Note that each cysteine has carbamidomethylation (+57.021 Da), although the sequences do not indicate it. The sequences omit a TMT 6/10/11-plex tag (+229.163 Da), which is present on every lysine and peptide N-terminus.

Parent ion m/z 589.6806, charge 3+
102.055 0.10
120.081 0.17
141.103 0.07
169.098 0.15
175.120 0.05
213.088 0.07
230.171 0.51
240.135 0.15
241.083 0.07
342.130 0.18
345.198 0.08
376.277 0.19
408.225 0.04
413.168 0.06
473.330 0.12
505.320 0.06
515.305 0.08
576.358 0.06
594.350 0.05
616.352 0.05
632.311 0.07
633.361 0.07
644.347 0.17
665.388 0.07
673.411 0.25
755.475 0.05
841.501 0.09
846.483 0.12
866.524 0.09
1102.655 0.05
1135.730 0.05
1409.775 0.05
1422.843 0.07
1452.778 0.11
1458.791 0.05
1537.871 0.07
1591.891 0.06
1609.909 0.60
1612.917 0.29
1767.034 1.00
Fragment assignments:
y1 +K	376.277
y3 +SM	594.350
y4 +A	665.388
y6 +LK	1135.730
y9 +ASE	1422.843
b1 +D	345.198
b4 +ASE	632.311
b6 +LK	1102.655
p	1767.034
immonium E	102.055
intact tag	230.171
ID: DASELKASMK 0.80; alternatively something else 0.20

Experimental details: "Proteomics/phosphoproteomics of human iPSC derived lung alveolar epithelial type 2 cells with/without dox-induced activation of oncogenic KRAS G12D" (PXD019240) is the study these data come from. Sample species: Homo sapiens. Sample details: strain: iPSC line with NKX2-1 GFP and SFTPC tdTomato reporters; material: iPSC-derived alveolar epithelial type 2 cells; genotype: doxycycline-inducible KRAS G12D in AAVS1; extract: whole proteome; tmt mix: doxycycline vs vehicle. Digestion was done with trypsin. MS/MS acquired on Q Exactive HF-X. Fragment m/z values are singly charged equivalents where a charge could be assigned, and as recorded otherwise.